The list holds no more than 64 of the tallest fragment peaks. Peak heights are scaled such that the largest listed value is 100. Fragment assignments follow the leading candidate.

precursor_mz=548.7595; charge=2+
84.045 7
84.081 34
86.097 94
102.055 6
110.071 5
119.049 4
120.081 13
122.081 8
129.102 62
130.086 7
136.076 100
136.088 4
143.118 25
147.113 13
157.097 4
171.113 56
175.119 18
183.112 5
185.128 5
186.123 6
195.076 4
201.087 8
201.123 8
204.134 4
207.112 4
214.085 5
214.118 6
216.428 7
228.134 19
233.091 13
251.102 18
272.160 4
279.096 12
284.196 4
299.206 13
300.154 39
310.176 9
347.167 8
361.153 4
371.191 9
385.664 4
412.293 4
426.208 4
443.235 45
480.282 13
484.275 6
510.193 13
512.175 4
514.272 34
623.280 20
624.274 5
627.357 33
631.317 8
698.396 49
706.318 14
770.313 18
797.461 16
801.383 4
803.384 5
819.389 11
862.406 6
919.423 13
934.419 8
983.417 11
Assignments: 86.097 = L/I immonium | 143.118 = a2 | 171.113 = b2 | 175.119 = y1 | 214.118 = internal GGV | 228.134 = b3 | 347.167 = y3 | 361.153 = internal GGVM(ox) | 385.664 = y6²⁺ | 510.193 = y4 | 623.280 = y5 | 706.318 = y6-CH4SO | 770.313 = y6 | 862.406 = y8-CH4SO | 919.423 = y9-CH4SO | 983.417 = y9
Peptide call: IGGVM(ox)IM(diox)GDR
Confidence in the match: probable
PTMs: oxidation on M5 and dioxidation on M7 | Molecular formula: C43H77N13O16S2 | Precursor error: -0.7 ppm | Matched intensity: 32% | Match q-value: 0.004 | Neutral mass: 1095.504 Da | Order not fixed by the main ion series: G8-D9

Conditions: The study isolates and characterises a virophage (PgVV-14T) that co-infects the alga Phaeocystis globosa together with the giant virus PgV-14T. Proteomics was done on purified viral particles, a virophage-only lysate, and infected versus control cells at early, middle and late infection (4, 6 and 8 h). The sample: method: Q Exactive HF. The proteins were cleaved with trypsin. Fragmentation = HCD.